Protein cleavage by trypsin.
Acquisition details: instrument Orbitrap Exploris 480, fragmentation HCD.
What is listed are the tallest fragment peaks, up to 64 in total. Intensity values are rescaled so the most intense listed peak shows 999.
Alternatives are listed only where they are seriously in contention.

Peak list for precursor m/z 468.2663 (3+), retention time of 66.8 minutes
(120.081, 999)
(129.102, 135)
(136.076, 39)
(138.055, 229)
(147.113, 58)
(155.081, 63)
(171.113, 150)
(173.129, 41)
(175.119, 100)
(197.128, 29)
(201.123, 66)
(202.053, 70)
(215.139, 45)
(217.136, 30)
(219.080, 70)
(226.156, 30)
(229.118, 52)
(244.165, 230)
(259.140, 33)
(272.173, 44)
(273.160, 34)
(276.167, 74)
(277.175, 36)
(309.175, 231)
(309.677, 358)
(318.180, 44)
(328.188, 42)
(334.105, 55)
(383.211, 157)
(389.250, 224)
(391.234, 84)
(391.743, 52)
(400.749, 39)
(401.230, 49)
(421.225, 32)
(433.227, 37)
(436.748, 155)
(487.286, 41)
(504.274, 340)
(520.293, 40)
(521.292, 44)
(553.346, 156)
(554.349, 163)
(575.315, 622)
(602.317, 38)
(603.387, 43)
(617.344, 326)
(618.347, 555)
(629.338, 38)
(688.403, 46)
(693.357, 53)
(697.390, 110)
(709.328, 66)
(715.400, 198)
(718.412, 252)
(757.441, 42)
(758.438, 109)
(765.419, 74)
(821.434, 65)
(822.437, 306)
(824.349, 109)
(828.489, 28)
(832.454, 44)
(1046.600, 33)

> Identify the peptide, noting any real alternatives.
LDKTLGSIADLTR
Confidence in the match: 0.99

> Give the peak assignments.
175.119 (y1); 201.123 (a2); 229.118 (b2); 259.140 (y2-NH3); 276.167 (y2); 277.175 (b5-H2O^2); 389.250 (y3); 504.274 (y4); 575.315 (y5); 688.403 (y6); 697.390 (b7-H2O); 715.400 (b7); 828.489 (b8); 832.454 (y8)
Likely co-fragmented peptide: AM[+15.9949]DVLFPK (2+, m/z 468.75): 147.113 (y1); 219.080 (b2); 244.165 (y2); 334.105 (b3); 391.234 (y3); 603.387 (y5); 718.412 (y6)